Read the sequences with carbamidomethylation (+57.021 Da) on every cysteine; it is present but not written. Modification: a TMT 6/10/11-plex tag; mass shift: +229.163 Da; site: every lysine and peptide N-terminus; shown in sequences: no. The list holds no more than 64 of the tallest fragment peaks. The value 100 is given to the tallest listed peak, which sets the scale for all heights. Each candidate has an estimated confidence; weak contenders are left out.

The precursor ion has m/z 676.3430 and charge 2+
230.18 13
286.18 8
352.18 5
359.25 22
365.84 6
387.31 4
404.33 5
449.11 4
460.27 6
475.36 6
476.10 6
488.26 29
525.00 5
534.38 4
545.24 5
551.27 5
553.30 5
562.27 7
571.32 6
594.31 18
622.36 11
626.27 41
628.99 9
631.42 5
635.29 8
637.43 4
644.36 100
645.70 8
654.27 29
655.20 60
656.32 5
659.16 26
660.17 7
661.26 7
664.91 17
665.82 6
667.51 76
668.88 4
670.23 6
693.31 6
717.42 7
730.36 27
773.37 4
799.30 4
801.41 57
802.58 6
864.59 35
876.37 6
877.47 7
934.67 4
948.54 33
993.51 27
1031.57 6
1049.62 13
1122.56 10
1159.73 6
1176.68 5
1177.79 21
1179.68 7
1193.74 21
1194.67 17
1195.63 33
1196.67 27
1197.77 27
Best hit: EQ[Deamidated]GNAAFTQR (confidence 99%)
Mods: deamidation on Q2
Molecular formula: C54[13C]4H91N16[15N]O20
Calculated mass: 1350.6731 Da
Mass error: -1.2 ppm
Explained intensity: 44%
Taxon: Paratrimastix pyriformis
Neutral mass: 1350.671 Da
Order taken from the database: none
Annotated peaks: y4 (551.27); y5 (622.36); y6 (693.31); y8 (864.59); y9 (993.51); b1 (359.25); b2 (488.26); b3 (545.24); b4 (659.16); b5 (730.36); b6 (801.41); b7 (948.54); b8 (1049.62); b9 (1177.79); y2-NH3 (286.18); y3-NH3 (387.31); y4-NH3 (534.38); b8-H2O (1031.57); b9-H2O (1159.73); a2 (460.27); a4 (631.42); prec-H2O(2+) (667.51); b4+i (660.17); b6+i (802.58)

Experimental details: In terms of species, the sample is from Paratrimastix pyriformis. Digestion: trypsin. Setup: Orbitrap Fusion, CID. Expect fragment mass errors of up to 0.5 m/z.